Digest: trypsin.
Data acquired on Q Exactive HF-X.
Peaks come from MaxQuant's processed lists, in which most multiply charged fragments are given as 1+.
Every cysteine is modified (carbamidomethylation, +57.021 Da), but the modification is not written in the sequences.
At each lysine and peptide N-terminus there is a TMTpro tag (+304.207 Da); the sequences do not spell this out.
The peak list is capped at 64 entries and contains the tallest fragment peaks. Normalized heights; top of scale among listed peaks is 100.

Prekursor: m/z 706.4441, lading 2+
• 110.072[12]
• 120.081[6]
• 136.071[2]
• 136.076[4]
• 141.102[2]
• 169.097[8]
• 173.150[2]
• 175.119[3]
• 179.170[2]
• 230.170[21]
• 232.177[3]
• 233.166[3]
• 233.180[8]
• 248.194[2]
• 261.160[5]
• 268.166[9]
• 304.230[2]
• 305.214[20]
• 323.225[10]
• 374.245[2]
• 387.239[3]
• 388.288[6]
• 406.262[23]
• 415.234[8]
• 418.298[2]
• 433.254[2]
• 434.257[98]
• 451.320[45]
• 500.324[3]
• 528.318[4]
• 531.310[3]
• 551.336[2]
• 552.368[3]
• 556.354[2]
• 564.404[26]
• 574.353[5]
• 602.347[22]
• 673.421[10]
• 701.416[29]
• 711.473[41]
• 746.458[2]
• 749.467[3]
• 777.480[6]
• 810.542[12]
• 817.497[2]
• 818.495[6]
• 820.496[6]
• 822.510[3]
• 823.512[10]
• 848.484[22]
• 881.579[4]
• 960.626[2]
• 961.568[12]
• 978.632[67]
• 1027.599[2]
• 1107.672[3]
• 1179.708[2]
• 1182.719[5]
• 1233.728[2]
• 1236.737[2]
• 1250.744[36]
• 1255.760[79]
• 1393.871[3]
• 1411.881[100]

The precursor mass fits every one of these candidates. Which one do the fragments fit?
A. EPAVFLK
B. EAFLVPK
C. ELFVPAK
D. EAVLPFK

Chosen: A (EPAVFLK). Matching the b and y ions to the spectrum gives 12 for A, 4 for B, 4 for C and 4 for D.

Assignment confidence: firm, 99%
Fragment annotation:
| m/z | ion |
|---|---|
| 1411.881 | p |
| 434.257 | b1 |
| 978.632 | y6 |
| 451.320 | y1 |
| 711.473 | y3 |
| 701.416 | b4 |
| 564.404 | y2 |
| 406.262 | a1 |
| 602.347 | b3 |
| 848.484 | b5 |
| 305.214 | whole tag |
| 961.568 | b6 |
| 810.542 | y4 |
| 673.421 | a4 |
| 268.166 | int PAV |
| 169.097 | int PA |
| 415.234 | int PAVF |
| 820.496 | a5 |
| 120.081 | imm. F |
| 261.160 | int FL |
| 574.353 | a3 |
| 881.579 | y5 |
| 528.318 | int PAVFL |
| 531.310 | b2 |
| 233.166 | int FL-CO |
| 141.102 | int PA-CO |